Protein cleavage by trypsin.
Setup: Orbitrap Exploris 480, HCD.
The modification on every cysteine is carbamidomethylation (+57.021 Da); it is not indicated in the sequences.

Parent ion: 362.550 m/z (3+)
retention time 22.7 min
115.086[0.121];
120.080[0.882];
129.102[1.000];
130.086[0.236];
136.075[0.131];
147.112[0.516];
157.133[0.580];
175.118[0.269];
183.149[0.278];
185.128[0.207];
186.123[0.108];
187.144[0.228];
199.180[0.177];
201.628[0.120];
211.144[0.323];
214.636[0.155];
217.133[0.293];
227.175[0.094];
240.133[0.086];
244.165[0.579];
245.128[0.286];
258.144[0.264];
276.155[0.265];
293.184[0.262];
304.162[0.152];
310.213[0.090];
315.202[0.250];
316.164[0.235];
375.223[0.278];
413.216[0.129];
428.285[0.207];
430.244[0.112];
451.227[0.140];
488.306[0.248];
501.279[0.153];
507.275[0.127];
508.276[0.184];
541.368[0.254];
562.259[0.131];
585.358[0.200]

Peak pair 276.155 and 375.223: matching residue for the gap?
Gap 99.068: valine (V), residue mass 99.068.

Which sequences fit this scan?
* GKPFAPLVEK	very high, 99%

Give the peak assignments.
F immonium at 120.080 | y1-H2O at 129.102 | y1-NH3 at 130.086 | y1 at 147.112 | b2 at 186.123 | y2-H2O at 258.144 | y2 at 276.155 | y5²⁺ at 293.184 | PLV internal at 310.213 | PFA internal at 316.164 | y3 at 375.223 | b4-NH3 at 413.216 | b4 at 430.244 | y4 at 488.306 | b5 at 501.279 | y5 at 585.358

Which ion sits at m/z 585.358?
What appears at m/z 585.358 is y5, namely the last 5 residues (PLVEK), charge 1+.